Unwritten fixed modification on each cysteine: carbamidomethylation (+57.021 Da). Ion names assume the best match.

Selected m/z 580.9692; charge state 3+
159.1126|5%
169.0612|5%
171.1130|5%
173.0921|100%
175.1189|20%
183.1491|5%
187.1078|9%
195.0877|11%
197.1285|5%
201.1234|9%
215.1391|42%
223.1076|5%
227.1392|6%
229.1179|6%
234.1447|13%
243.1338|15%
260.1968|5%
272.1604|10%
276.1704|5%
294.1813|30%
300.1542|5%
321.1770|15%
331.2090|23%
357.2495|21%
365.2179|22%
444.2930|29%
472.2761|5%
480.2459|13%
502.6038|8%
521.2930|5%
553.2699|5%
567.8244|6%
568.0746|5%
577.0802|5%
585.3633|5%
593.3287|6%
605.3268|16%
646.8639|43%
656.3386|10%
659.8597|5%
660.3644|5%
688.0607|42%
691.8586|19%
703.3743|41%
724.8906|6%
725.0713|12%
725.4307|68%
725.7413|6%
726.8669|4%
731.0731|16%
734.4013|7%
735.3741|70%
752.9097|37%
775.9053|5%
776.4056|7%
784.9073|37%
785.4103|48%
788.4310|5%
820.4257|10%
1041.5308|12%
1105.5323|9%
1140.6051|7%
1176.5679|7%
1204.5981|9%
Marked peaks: {"b2": 173.0921, "b3": 272.1604, "y2-H2O": 276.1704, "y2": 294.1813, "internal IDA": 300.1542, "y3": 365.2179, "y4": 480.2459, "y5": 593.3287, "y11++": 656.3386, "y12-CH4SO++": 659.8597, "y12-CH4SO++ isotope": 660.3644, "y12++": 691.8586, "y13-CH4SO++": 703.3743, "y13-NH3++": 726.8669, "y13++": 735.3741, "y14-CH4SO++": 752.9097, "y14-H2O++": 775.9053, "y14-H2O++ isotope": 776.4056, "y14++": 784.9073, "y14++ isotope": 785.4103, "y15-CH4SO++": 788.4310, "y15++": 820.4257}
Matches:
  TAVSASR[+14.0157]NM[+15.9949]SIIDAFK (confidence 85%)
Molecular formula: C74H125N21O25S
Theoretical neutral mass: 1739.8876 Da
Precursor error: -1.1 ppm
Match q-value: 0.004
Measured neutral mass: 1739.886 Da

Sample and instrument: The sample comes from Homo sapiens. Experimental condition: material: purified recombinant MRN complex with ATM and DNA; strain: Expi293F (expression host); treatment: BS3 crosslinking with 80 bp dsDNA, ATP and ATM; extract: in-gel trypsin digest. Peptides were generated by digestion with trypsin. MS used: Orbitrap Exploris 480. Processing: isotope clusters collapsed and converted to charge 1; other peaks left as measured.